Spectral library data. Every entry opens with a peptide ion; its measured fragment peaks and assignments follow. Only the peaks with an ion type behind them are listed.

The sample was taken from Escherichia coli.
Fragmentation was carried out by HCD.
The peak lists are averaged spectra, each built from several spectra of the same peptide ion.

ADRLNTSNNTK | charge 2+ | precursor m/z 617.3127
129.102 = 57 = y1-H2O
130.086 = 29 = y1-NH3
147.113 = 57 = y1
230.151 = 15 = y2-H2O
248.161 = 49 = y2
343.172 = 13 = b3
362.202 = 17 = y3
493.737 = 15 = b9++
515.771 = 18 = y9-NH3++
524.281 = 47 = y9++
544.263 = 14 = b10++
570.298 = 23 = b5
608.307 = 56 = precursor-H2O++
608.802 = 100 = precursor-NH3++
671.347 = 18 = b6
758.385 = 20 = b7
872.427 = 43 = b8
986.467 = 51 = b9
1059.518 = 19 = a10
1087.518 = 29 = b10
Posterior probability: 99%

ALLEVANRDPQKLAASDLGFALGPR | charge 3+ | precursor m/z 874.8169
185.130 = 39 = b2
215.141 = 33 = int. LE-CO
226.120 = 15 = int. PQ
243.135 = 52 = int. LE
298.215 = 19 = b3
427.259 = 21 = b4
708.406 = 15 = y14++
715.914 = 17 = b13-H2O++
717.411 = 35 = y7
724.920 = 34 = b13++
760.440 = 20 = b14++
820.966 = 29 = y16++
830.495 = 38 = y8
945.520 = 29 = y9
982.537 = 100 = b9
1032.556 = 58 = y10
1049.068 = 27 = y20++
1098.598 = 25 = y21++
1103.593 = 72 = y11
1163.129 = 20 = y22++
1174.630 = 92 = y12
1207.651 = 34 = b11
1219.670 = 15 = y23++
1287.717 = 52 = y13
Posterior probability: 99%